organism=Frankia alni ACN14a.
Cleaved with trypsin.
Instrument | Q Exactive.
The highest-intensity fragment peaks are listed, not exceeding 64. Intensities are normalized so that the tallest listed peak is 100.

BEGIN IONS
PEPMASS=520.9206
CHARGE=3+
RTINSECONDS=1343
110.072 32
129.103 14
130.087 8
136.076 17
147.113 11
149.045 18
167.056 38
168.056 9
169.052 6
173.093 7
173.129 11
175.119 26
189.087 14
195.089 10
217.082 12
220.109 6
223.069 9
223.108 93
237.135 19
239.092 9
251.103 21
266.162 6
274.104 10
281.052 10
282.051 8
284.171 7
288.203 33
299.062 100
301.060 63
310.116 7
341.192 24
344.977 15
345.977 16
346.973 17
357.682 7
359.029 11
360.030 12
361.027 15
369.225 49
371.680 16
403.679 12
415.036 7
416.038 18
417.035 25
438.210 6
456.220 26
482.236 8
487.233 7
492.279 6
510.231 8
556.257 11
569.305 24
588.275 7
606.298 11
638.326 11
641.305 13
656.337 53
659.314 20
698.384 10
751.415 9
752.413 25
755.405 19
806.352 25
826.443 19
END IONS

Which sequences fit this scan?
1) SYVHTAM(ox)VSLDGHK: 0.99

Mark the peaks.
* 147.113 = y1
* 284.171 = y2
* 341.192 = y3
* 456.220 = y4
* 569.305 = y5
* 656.337 = y6
* 755.405 = y7
* 606.298 = y11^2
* 251.103 = b2
* 487.233 = b4
* 588.275 = b5
* 659.314 = b6
* 806.352 = b7
* 403.679 = b7^2
* 129.103 = y1-18
* 130.087 = y1-17
* 266.162 = y2-18
* 438.210 = y4-18
* 638.326 = y6-18
* 641.305 = b6-18
* 223.108 = a2
* 310.116 = DGH internal
* 110.072 = imm(H)
* 136.076 = imm(Y)

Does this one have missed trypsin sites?
None present.

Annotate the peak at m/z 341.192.
The ion at m/z 341.192 is y3, corresponding to the last 3 residues (GHK), charge 1+.

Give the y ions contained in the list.
y1, y2, y3, y4, y5, y6, y7 and y11.

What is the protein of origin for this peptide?
L-cysteine:1D-myo-inositol 2-amino-2-deoxy-alpha-D-glucopyranoside ligase (mshC, Q0RLV2), residues 244 to 257.